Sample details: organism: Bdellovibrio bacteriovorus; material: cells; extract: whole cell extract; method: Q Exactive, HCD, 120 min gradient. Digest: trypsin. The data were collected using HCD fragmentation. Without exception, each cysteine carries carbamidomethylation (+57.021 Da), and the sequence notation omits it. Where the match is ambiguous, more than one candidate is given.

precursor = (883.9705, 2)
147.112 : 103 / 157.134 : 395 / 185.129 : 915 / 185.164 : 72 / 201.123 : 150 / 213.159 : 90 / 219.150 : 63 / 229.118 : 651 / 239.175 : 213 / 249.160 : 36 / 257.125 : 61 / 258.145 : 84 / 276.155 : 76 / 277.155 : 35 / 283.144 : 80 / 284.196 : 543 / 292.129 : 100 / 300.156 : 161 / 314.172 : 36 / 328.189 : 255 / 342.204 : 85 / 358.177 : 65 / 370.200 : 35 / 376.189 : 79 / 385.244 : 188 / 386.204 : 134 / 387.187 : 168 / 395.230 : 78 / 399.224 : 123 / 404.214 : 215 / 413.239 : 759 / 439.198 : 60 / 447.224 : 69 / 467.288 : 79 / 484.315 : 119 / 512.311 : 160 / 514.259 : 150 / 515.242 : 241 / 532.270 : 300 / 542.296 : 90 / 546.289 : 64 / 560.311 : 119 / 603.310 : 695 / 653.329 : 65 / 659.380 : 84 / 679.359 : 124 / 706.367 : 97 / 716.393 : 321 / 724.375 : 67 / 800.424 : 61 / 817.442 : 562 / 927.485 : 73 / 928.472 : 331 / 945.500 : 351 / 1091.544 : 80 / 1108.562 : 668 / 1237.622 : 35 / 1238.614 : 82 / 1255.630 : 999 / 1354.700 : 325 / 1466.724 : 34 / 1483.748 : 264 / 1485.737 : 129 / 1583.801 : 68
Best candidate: ALVEVFYQTLAQQEK
Probability correct: 99%
Modified residues: none
Monoisotopic mass: 1765.9251 Da
Error: +0.8 ppm
Explained intensity: 86%
Backbone bonds with an ion: 13 of 14
Measured neutral mass: 1765.926 Da
Order not shown by the fragments: A1-L2
Identified fragments: 147.112 [y1], 157.134 [a2], 185.129 [b2], 185.164 [int(LV-CO)], 201.123 [int(VE-CO)], 213.159 [int(LV)], 229.118 [int(VE)], 257.125 [int(QQ)], 258.145 [y2-H2O], 276.155 [y2], 284.196 [b3], 292.129 [int(YQ)], 328.189 [int(VEV)], 342.204 [int(LVE)], 358.177 [int(EVF-H2O)], 376.189 [int(EVF)], 385.244 [a4], 386.204 [y3-H2O], 387.187 [y3-NH3], 395.230 [b4-H2O], 404.214 [y3], 413.239 [b4], 439.198 [int(FYQ)], 484.315 [a5], 512.311 [b5], 514.259 [y4-H2O], 515.242 [y4-NH3], 532.270 [y4], 603.310 [y5], 659.380 [b6], 716.393 [y6], 817.442 [y7], 927.485 [y8-H2O], 928.472 [y8-NH3], 945.500 [y8], 1091.544 [y9-NH3], 1108.562 [y9], 1237.622 [y10-H2O], 1238.614 [y10-NH3], 1255.630 [y10], 1354.700 [y11], 1466.724 [y12-NH3], 1483.748 [y12]